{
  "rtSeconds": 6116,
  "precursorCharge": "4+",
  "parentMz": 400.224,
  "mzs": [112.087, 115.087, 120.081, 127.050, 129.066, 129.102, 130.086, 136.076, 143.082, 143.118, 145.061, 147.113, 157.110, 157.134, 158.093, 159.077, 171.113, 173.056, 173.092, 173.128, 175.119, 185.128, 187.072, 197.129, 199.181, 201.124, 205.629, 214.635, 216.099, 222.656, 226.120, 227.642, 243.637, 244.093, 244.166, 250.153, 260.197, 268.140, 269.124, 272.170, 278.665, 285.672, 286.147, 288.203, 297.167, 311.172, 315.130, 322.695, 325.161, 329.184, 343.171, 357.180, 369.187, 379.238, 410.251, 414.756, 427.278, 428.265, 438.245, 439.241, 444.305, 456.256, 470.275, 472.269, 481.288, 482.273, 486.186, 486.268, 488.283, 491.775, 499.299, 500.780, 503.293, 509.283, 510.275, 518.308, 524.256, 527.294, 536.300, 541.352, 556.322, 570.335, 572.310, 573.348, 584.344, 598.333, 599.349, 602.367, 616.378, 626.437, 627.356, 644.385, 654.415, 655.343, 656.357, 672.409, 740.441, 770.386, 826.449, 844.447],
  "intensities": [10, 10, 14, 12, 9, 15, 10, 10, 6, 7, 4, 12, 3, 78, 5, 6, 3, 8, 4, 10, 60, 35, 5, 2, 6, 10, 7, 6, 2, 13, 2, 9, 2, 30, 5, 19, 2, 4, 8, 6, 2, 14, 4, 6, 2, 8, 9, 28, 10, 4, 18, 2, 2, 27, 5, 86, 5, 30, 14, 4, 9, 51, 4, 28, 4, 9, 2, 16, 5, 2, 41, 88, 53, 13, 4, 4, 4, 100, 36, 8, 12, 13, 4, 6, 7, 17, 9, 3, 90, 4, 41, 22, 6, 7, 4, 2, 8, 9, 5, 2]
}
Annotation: 112.087 is imm R-NH3; 115.087 is int AA-CO; 129.066 is int AG; 143.082 is int AA; 143.118 is int GL-CO; 145.061 is int GD-CO; 157.110 is y1-H2O; 157.134 is int LA-CO; 158.093 is y1-NH3; 159.077 is int DA-CO; 171.113 is int GL; 173.056 is int GD; 175.119 is y1; 185.128 is int LA; 187.072 is int DA; 222.656 is y3^2; 244.093 is int AGD; 268.140 is b2-H2O; 269.124 is b2-NH3; 278.665 is y4-NH3^2; 286.147 is b2; 315.130 is int AAGD; 322.695 is y5^2; 325.161 is b3-H2O; 343.171 is b3; 379.238 is y6^2; 414.756 is y7^2; 427.278 is y3-NH3; 428.265 is a4; 438.245 is y13^3; 444.305 is y3; 456.256 is b4; 470.275 is int AEIR; 472.269 is y8^2; 491.775 is y9-H2O^2; 499.299 is a5; 500.780 is y9^2; 509.283 is b5-H2O; 527.294 is b5; 536.300 is y10^2; 556.322 is y4-NH3; 570.335 is a6; 573.348 is y4; 598.333 is b6; 627.356 is y5-NH3; 644.385 is y5; 740.441 is y6-NH3; 770.386 is b8
Candidate peptides:
#1 ERGLAAGDAIAEIRR | very high, 99%
Elemental formula: C66H116N24O22 | Monoisotopic mass: 1596.8696 Da | Backbone bonds with an ion: 12 of 14 | Protein match: Dual specificity protein phosphatase 23 (DUSP23, Q9BVJ7) | Residues: 113-127 | Protein's organism: Homo sapiens | Order not shown by the fragments: E1-R2, I13-R14

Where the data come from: Organism(s): Homo sapiens. Sample details: material: high-grade serous ovarian tumour tissue; clinical group: high-grade serous ovarian cancer. Proteins were proteolysed with trypsin. Tandem mass spectra were obtained by HCD.